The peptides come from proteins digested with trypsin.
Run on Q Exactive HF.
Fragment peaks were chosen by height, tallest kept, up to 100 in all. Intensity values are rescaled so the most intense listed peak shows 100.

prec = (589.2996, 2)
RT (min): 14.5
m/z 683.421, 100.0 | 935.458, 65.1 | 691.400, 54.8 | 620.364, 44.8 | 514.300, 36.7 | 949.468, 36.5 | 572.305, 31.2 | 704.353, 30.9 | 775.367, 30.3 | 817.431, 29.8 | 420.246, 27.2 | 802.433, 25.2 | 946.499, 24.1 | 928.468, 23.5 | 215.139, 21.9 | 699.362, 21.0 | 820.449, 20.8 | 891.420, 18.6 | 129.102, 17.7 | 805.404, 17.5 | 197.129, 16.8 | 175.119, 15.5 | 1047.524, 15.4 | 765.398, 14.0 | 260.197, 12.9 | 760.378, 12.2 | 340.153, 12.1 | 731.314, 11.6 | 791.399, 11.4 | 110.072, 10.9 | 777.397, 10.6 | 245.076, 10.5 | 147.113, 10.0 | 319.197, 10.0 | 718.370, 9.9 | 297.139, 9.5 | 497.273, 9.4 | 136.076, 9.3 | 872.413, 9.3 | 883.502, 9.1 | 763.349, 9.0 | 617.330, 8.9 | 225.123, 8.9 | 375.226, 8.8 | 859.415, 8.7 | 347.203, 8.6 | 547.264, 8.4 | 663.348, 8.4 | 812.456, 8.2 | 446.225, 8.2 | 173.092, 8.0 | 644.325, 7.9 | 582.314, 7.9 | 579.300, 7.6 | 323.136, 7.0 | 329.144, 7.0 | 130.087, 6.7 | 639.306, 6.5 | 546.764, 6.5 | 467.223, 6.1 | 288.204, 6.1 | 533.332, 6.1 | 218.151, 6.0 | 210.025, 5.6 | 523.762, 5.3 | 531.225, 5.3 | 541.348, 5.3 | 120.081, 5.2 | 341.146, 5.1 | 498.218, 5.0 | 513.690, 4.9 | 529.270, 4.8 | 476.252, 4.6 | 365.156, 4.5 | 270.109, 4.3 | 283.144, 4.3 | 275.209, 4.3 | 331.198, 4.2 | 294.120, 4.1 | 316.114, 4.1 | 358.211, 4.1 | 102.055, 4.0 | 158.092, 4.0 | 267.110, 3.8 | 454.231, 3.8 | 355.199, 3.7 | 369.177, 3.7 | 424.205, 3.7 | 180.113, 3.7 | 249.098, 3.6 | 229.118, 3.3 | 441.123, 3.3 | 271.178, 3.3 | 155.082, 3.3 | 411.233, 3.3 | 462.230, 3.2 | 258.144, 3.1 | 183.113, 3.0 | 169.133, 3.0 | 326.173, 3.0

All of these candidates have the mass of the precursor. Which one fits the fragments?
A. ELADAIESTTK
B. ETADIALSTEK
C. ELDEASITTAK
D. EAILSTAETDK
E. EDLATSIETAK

The peptide is ELDEASITTAK (C).

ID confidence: 99%
Peaks accounted for: y1 at 147.113; y2 at 218.151; y3 at 319.197; y4 at 420.246; y5 at 533.332; y6 at 620.364; y7 at 691.400; y8 at 820.449; y9 at 935.458; b8 at 859.415; y1-H2O at 129.102; y1-NH3 at 130.087; y8-H2O at 802.433; b2-H2O at 225.123; b3-H2O at 340.153; a1 at 102.055; a2 at 215.139; int(DEA) at 316.114